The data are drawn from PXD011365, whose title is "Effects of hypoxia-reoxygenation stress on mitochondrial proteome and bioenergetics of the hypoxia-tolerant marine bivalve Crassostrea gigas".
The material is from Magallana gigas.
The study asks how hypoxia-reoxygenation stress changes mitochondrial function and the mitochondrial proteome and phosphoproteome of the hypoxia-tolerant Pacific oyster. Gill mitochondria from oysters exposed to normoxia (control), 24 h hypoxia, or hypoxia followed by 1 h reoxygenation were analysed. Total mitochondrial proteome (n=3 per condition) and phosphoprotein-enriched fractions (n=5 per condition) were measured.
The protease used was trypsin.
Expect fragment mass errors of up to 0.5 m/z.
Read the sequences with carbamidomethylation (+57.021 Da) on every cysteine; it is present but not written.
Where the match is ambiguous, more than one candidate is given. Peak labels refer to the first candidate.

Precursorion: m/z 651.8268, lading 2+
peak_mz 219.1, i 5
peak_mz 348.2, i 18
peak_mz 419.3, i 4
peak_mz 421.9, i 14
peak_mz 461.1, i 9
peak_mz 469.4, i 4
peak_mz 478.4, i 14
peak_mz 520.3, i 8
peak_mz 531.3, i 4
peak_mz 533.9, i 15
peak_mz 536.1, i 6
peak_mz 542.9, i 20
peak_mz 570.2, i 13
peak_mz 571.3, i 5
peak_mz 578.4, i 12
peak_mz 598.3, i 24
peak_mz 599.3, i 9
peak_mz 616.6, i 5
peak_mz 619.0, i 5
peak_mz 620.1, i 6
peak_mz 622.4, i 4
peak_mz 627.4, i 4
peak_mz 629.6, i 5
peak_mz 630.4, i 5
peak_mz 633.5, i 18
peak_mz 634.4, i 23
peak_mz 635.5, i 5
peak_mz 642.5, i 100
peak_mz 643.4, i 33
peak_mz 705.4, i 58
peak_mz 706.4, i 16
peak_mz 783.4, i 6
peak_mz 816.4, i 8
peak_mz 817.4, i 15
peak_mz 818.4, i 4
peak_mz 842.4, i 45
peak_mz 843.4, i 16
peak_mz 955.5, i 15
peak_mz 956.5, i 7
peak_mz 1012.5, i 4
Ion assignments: y5 419.3 | y6 520.3 | y8 705.4 | y9 842.4 | y9 2+ 421.9 | y11 2+ 542.9 | y12 2+ 578.4 | b2 219.1 | b5 598.3 | b7 783.4 | b10 1012.5 | y11-H2O 2+ 533.9 | a6 627.4 | y4 or b3 348.2 | y10 2+ or b9 2+ 478.4 | y10 or b9 955.5 | prec-H2O 2+ 642.5 | b5 isotope 599.3 | y8 isotope 706.4 | y9 isotope 843.4
Peptide: FAELHGQTAGSGK, confident, 99%
Modified residues: none; Chemical formula: C56H87N17O19; Mass error: +2.0 ppm; Matched intensity: 69%; Bond coverage: 7 of 12; Measured neutral mass: 1301.639 Da; Residues the ladder does not order: E3-L4, G6-Q7, A9-G10, S11-K13